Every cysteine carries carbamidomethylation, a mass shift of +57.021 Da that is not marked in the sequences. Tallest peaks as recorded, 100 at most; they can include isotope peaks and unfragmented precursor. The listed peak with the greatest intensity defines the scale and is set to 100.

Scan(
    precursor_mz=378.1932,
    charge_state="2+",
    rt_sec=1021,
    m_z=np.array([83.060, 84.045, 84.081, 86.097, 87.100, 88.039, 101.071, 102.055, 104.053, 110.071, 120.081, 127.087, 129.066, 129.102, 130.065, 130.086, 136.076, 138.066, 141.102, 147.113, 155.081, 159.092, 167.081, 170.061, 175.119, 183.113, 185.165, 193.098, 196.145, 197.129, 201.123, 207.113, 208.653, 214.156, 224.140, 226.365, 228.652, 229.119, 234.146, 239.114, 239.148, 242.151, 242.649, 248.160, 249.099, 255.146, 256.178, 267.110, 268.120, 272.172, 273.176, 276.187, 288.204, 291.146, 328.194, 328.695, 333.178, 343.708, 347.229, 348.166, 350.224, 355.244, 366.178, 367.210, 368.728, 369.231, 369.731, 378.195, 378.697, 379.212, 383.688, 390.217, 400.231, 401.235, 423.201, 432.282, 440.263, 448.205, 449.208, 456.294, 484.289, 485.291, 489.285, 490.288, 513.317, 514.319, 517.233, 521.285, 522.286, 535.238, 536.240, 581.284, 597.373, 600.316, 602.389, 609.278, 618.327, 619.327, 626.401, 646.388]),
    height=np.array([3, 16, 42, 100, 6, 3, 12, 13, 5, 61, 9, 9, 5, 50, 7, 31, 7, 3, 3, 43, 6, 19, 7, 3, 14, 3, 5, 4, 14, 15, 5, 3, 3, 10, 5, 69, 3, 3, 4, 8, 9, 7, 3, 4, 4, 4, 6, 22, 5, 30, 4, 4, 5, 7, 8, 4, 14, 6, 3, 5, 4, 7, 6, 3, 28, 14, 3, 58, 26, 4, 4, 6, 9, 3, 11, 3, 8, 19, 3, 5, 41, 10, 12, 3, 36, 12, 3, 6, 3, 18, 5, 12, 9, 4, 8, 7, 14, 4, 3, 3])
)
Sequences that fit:
- HDLGSAR - likely, 70%
Assigned peaks: 86.097 immonium L/I, 87.100 immonium L/I isotope, 88.039 immonium D, 110.071 immonium H, 175.119 y1, 348.166 b3-H2O, 366.178 b3, 378.195 precursor 2+, 378.697 precursor 2+ isotope, 390.217 y4, 423.201 b4, 600.316 y6-H2O, 618.327 y6, 619.327 y6 isotope

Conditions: Species: Homo sapiens. Sample details: strain: MCF7; material: cells; extract: pan-14-3-3 immunoprecipitation. Digestion: trypsin. Fragment spectra were generated by HCD and measured on Orbitrap Exploris 480.